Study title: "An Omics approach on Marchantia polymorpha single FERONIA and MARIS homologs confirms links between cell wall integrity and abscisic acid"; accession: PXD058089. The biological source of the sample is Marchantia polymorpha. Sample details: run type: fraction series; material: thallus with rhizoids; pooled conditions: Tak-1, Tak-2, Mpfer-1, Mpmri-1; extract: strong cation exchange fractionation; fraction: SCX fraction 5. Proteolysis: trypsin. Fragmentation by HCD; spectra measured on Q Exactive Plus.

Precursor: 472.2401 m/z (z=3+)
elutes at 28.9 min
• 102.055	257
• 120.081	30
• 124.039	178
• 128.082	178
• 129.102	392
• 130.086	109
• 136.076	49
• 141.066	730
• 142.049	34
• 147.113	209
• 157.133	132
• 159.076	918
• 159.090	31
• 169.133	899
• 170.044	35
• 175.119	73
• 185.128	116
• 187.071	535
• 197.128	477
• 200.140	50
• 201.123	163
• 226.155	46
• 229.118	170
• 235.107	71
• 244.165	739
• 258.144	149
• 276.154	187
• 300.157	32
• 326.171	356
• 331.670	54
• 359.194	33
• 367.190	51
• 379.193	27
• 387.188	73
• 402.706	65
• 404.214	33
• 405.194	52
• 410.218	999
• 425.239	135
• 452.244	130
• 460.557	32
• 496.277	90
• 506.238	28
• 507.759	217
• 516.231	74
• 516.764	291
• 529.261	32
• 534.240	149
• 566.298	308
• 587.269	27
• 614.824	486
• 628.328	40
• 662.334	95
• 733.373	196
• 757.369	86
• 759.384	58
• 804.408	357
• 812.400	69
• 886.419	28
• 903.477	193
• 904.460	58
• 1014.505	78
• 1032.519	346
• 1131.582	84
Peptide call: GEPVEVAAKEEEK
Match probability: 99%
Formula: C60H99N15O24 | Precursor mass error: -0.2 ppm | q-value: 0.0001 | Precursor neutral mass: 1413.698 Da
Peaks accounted for: imm E (102.055) | y(1)-H2O+ (129.102) | y(1)-NH3+ (130.086) | y(1)+ (147.113) | a(2)+ (159.076) | int(PV-CO) (169.133) | b(2)+ (187.071) | int(PV) (197.128) | int(AK) (200.140) | int(VE-CO) (201.123) | int(VE) (229.118) | y(2)-H2O+ (258.144) | y(2)+ (276.154) | int(EVA) (300.157) | int(EPV) (326.171) | y(5)++ (331.670) | y(6)++ (367.190) | y(3)-H2O+ (387.188) | y(7)++ (402.706) | y(3)+ (405.194) | y(11)+++ (410.218) | int(PVEV) (425.239) | y(8)++ (452.244) | int(PVEVA) (496.277) | y(9)-H2O++ (507.759) | y(4)-H2O+ (516.231) | y(9)++ (516.764) | y(4)+ (534.240) | y(10)++ (566.298) | y(11)++ (614.824) | y(5)+ (662.334) | y(6)+ (733.373) | y(7)+ (804.408) | y(8)+ (903.477) | y(9)-H2O+ (1014.505) | y(9)+ (1032.519) | y(10)+ (1131.582)